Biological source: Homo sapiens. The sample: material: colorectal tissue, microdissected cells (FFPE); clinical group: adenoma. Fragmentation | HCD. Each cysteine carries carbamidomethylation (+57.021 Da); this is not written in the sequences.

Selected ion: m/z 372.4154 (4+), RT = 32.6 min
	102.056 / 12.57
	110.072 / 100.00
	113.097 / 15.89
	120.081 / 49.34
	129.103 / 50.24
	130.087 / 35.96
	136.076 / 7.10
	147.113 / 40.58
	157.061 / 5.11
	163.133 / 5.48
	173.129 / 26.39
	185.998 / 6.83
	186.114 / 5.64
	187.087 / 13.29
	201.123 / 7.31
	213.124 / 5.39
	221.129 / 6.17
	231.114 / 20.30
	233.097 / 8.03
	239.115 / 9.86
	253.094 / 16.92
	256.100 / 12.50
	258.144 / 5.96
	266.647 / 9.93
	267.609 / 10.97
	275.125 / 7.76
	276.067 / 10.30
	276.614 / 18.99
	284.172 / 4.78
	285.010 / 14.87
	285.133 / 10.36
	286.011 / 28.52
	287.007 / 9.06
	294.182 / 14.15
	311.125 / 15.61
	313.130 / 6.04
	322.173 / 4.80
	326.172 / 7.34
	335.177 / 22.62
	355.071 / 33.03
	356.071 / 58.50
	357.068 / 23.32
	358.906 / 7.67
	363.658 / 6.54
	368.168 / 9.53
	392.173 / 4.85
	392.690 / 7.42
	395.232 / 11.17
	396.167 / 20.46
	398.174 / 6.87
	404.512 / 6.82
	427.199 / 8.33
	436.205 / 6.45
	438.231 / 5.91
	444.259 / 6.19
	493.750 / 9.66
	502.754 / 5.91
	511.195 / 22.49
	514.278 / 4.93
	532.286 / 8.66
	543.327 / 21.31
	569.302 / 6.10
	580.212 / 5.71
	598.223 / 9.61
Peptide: EFHDSSDHHTFK
P(correct): 99%
Not ruled out: nothing close
Elemental formula: C65H87N19O22 | Theoretical neutral mass: 1485.6273 Da | Precursor error: +3.5 ppm | Matched intensity: 51% | Taxon: Homo sapiens | Precursor neutral mass: 1485.632 Da
Ion assignments: 147.113 is y1 +K | 294.182 is y2 +F | 395.232 is y3 +T | 532.286 is y4 +H | 266.647 is y4^2 | 335.177 is y5^2 +H | 392.690 is y6^2 +D | 436.205 is y7^2 +S | 129.103 is y1-H2O | 130.087 is y1-NH3 | 514.278 is y4-H2O | 326.172 is y5-H2O^2 | 427.199 is y7-H2O^2 | 396.167 is b3-H2O | 511.195 is b4-H2O | 256.100 is b4-H2O^2 | 598.223 is b5-H2O | 102.056 is a1 | 239.115 is internal-HT | 253.094 is internal-HD | 275.125 is internal-HH | 285.133 is internal-FH | 110.072 is imm H | 120.081 is imm F